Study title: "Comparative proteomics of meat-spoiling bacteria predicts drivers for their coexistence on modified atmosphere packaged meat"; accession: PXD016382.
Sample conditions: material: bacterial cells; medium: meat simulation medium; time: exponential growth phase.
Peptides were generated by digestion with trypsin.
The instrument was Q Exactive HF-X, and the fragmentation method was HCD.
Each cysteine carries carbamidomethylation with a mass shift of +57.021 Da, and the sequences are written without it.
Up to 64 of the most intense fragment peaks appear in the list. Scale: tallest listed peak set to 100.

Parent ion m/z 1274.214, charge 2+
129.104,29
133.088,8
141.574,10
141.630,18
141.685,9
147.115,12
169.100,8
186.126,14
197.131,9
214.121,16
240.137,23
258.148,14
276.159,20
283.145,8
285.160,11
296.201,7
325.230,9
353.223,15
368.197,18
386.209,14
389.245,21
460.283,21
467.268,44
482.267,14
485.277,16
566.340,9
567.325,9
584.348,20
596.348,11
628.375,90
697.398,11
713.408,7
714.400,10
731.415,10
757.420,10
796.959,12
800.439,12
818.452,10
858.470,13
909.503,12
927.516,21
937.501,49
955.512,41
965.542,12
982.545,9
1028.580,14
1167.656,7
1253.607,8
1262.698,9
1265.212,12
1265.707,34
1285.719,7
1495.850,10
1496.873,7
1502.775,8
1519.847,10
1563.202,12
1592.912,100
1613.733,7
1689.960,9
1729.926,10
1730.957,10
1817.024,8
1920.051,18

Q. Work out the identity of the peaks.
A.
147.115,y(1) +K
276.159,y(2) +E
389.245,y(3) +I
460.283,y(4) +A
628.375,y(6) +PA
757.420,y(7) +E
858.470,y(8) +T
1028.580,y(10) +GL
1285.719,y(13) +GTV
1495.850,y(15) +PI
1592.912,y(16) +P
796.959,y(16)^2+
982.545,y(19)^2+ +FSH
1167.656,y(23)^2+
214.121,b(2) +NV
285.160,b(3) +A
386.209,b(4) +T
485.277,b(5) +V
584.348,b(6) +V
731.415,b(7) +F
818.452,b(8) +S
955.512,b(9) +H
1262.698,b(12) +PPI
1519.847,b(15) +GTV
1689.960,b(17) +GL
1920.051,b(19) +TE
129.104,y(1)-H2O
258.148,y(2)-H2O
368.197,b(4)-H2O
467.268,b(5)-H2O
566.340,b(6)-H2O
567.325,b(6)-NH3
713.408,b(7)-H2O
800.439,b(8)-H2O
937.501,b(9)-H2O
186.126,a(2)
927.516,a(9)
1265.212,prec-H2O^2+
1265.707,prec-NH3^2+
169.100,internal PA
240.137,internal PAA
353.223,internal PAAI
482.267,internal PAAIE

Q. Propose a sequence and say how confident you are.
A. NVATVVFSHPPIGTVGLTEPAAIEK (confidence 0.99)

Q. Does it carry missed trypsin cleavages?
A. Count: 0.